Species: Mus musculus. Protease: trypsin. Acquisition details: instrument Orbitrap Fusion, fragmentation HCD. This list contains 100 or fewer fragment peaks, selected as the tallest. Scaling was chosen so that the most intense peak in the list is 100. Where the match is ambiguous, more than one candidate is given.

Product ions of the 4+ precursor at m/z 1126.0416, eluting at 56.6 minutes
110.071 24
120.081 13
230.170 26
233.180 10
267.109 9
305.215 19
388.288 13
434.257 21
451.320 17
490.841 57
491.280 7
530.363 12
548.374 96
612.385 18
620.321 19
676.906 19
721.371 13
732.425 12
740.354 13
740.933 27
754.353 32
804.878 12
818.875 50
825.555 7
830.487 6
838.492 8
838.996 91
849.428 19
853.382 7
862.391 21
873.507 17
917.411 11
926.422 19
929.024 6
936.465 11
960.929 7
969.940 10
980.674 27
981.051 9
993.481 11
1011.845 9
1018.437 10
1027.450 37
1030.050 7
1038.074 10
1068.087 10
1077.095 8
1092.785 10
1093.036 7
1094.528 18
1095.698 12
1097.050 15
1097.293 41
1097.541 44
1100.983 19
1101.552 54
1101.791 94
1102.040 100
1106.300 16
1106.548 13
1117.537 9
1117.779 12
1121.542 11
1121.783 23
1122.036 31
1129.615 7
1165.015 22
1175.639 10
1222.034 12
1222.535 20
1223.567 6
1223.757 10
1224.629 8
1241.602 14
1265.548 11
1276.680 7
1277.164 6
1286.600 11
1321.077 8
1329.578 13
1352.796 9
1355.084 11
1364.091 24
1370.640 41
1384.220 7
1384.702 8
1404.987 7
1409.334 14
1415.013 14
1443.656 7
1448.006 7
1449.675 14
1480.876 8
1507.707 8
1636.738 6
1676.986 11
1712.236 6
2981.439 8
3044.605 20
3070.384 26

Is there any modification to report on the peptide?
Yes, it is modified: a TMTpro tag on the N-terminus, phosphorylation on S22, a TMTpro tag on K29 and a TMTpro tag on K31.

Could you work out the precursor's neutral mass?
Neutral mass = 4 × (m/z − 1.00728) = 4500.137 Da.

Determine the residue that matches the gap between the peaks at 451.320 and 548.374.
A difference of 97.054 is observed; it matches proline (P), residue mass 97.053.

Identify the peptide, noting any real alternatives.
[TMTpro]-EGETQSGTFEHESQSDFQNSQS[Phospho]PVQEQDK[TMTpro]PK[TMTpro] (very high)

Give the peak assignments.
451.32 = y1, 548.37 = y2, 980.67 = y3, 490.84 = y3^2, 1095.70 = y4, 1223.76 = y5, 612.39 = y5^2, 1352.80 = y6, 676.91 = y6^2, 740.93 = y7^2, 1676.99 = y9, 839.00 = y9^2, 1030.05 = y12^2, 1224.63 = y15^2, 434.26 = b1, 491.28 = b2, 620.32 = b3, 721.37 = b4, 849.43 = b5, 936.47 = b6, 993.48 = b7, 1094.53 = b8, 1241.60 = b9, 1370.64 = b10, 1507.71 = b11, 754.35 = b11^2, 1636.74 = b12, 818.88 = b12^2, 862.39 = b13^2, 926.42 = b14^2, 969.94 = b15^2, 1027.45 = b16^2, 1100.98 = b17^2, 1165.02 = b18^2, 1222.03 = b19^2, 1265.55 = b20^2, 1329.58 = b21^2, 530.36 = y2-H2O, 732.43 = y7-NH3^2, 830.49 = y9-NH3^2, 873.51 = y10-H3PO4^2, 981.05 = y12-H3PO4^2, 1038.07 = y13-H3PO4^2, 1175.64 = y15-H3PO4^2, 1384.22 = y19-H3PO4^2, 853.38 = b13-H2O^2, 917.41 = b14-H2O^2, 960.93 = b15-H2O^2, 1018.44 = b16-H2O^2, 1321.08 = b21-NH3^2, 1364.09 = b22-H3PO4^2, 1712.24 = b28-H3PO4^2, 1101.55 = precursor-H3PO4^4, 1121.54 = precursor-H2O^4, 1121.78 = precursor-NH3^4, 267.11 = EH internal, 110.07 = imm. H, 120.08 = imm. F, 305.22 = intact tag, 1122.04 = precursor-NH3^4 13C, 1222.54 = b19^2 13C